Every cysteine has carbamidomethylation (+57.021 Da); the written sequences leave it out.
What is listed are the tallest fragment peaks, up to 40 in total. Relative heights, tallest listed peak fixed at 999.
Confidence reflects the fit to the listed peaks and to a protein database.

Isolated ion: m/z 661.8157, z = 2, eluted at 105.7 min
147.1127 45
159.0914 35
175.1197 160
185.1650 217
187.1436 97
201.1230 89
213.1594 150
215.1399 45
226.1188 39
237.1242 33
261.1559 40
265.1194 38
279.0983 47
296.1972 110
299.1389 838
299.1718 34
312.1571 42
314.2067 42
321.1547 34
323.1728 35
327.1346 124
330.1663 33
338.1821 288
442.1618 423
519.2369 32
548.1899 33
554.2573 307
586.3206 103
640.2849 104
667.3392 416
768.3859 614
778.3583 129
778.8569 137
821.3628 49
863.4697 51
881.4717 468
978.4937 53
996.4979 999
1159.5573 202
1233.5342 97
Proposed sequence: YYDLTLSEYR [almost certain, 99%]
Modifications: none | Formula: C61H87N13O20 | Monoisotopic mass: 1321.6190 Da | Matched intensity: 78% | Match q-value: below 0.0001 | Precursor neutral mass: 1321.617 Da
Peak assignments: y8 at 996.50, a2 at 299.14, y6 at 768.39, y7 at 881.47, b3 at 442.16, y5 at 667.34, y4 at 554.26, y2 at 338.18, y9 at 1159.56, y1 at 175.12, b2 at 327.13, int(LT-CO) at 187.14, int(LS) at 201.12, y8-H2O at 978.49, y7-H2O at 863.47, int(YD) at 279.10, int(LT) at 215.14, int(DLT-H2O) at 312.16, y2-NH3 at 321.15, int(DLT) at 330.17

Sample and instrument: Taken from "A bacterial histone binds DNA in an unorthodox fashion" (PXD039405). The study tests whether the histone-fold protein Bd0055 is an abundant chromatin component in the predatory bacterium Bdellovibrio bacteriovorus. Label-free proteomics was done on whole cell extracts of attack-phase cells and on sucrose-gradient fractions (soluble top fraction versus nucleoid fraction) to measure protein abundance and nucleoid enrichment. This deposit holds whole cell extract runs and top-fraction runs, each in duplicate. The sample: organism: Bdellovibrio bacteriovorus; material: cells; extract: whole cell extract; method: Q Exactive, HCD, 120 min gradient. Digestion enzyme: trypsin. The data were collected using HCD fragmentation.